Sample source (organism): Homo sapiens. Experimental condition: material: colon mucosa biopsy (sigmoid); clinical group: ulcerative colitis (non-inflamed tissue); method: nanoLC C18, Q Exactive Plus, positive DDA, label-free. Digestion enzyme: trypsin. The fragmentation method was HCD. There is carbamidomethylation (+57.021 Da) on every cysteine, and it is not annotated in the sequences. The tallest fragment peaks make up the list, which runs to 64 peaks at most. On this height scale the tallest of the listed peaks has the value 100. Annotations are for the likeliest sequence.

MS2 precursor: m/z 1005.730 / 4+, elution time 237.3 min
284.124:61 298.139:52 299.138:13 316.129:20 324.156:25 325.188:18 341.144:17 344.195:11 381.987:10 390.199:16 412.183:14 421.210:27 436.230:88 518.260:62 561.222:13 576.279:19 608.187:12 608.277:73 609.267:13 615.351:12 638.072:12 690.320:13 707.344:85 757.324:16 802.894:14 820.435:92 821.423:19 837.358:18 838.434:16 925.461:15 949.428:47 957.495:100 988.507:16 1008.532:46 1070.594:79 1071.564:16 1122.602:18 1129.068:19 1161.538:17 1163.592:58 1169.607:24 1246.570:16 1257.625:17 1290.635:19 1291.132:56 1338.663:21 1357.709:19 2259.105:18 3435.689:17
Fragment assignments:
436.230,y3 +NFR
608.277,y5 +GD
707.344,y6 +V
820.435,y7 +L
957.495,y8 +H
1070.594,y9 +L
1357.709,y12 +TSV
1338.663,y23²⁺
390.199,b3 +FLE
576.279,b4 +W
949.428,b7 +MQN
1246.570,b10 +PEA
690.320,y6-NH3
298.139,int PEA
316.129,int EW
324.156,int PPE
341.144,int NPE
412.183,int NPEA
421.210,int PPPE
518.260,int PPPPE
Matches:
- FLEWMQNPEAPPPPEPTWEEQQTSVLHLVGDNFR picked at isotope +1 - 35%
- FLEWMQNPEAPPPPEPTWEEQQ[Deamidated]TSVLHLVGDNFR - 25%
- FLEWMQNPEAPPPPEPTWEEQ[Deamidated]QTSVLHLVGDNFR - 25%
From protein: Protein disulfide-isomerase A5 (PDIA5, Q14554) | Location: 375-408 | Observed mass: 4018.891 Da (M+1 peak)